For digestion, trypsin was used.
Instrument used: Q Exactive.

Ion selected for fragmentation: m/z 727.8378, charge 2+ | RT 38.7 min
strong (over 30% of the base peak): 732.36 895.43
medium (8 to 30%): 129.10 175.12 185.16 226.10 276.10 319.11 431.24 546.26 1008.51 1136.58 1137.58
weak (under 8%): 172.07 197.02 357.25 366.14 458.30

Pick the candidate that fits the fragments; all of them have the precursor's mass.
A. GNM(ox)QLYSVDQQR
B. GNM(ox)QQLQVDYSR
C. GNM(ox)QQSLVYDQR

The answer is GNM(ox)QLYSVDQQR, option A. Matched b and y ions per candidate: 9 for A, 5 for B and 5 for C.

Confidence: high, 99%
Explained peaks: 172.07 = b2, 175.12 = y1, 276.10 = internal M(ox)Q, 319.11 = b3, 431.24 = y3, 546.26 = y4, 732.36 = y6, 895.43 = y7, 1008.51 = y8, 1136.58 = y9, 1137.58 = y9 isotope